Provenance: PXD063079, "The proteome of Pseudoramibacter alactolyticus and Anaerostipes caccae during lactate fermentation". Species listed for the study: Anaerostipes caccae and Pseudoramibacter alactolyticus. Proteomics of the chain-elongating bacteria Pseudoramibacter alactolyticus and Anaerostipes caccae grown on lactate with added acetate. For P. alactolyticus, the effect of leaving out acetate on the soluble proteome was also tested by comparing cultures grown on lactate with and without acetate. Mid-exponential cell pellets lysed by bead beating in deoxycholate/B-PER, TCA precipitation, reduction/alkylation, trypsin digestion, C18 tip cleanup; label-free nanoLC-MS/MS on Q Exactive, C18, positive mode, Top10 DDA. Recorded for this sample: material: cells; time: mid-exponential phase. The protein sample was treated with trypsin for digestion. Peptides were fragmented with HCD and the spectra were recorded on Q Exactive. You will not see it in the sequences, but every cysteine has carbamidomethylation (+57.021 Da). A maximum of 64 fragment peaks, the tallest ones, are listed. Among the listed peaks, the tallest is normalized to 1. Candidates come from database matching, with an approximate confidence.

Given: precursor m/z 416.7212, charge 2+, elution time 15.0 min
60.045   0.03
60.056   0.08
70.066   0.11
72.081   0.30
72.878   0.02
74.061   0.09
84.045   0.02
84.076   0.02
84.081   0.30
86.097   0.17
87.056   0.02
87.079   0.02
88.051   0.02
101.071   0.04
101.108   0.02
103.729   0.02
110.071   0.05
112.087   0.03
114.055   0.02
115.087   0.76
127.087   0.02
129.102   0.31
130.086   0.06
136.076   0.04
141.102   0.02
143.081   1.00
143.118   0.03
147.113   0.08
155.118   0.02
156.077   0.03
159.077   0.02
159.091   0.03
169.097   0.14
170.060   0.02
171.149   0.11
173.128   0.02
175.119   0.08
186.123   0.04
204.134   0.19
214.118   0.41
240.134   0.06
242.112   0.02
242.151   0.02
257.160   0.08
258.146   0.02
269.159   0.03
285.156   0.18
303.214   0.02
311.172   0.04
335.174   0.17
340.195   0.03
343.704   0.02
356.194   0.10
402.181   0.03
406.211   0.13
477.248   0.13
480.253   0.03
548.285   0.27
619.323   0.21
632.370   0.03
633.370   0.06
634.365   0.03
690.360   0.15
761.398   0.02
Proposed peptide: AAAAAAAMGK
Estimated confidence: 99%
Modified residues: none; Chemical formula: C34H61N11O11S; Calculated mass: 831.4273 Da; Share of listed intensity explained: 70%; Bond coverage: 9 of 9; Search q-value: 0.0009; From protein: DAK1 domain protein (HMP0721_0976, E6MG43); Position in protein: 165-174; Measured neutral mass: 831.428 Da
Annotation:
143.08 b2
115.09 a2
214.12 b3
129.10 y1-H2O
84.08 imm. K-NH3
548.29 y6
619.32 y7
204.13 y2
285.16 b4
335.17 y3
690.36 y8
477.25 y5
406.21 y4
356.19 b5
147.11 y1
257.16 a4
130.09 y1-NH3
186.12 a3
480.25 b7-H2O
761.40 y9
101.11 imm. K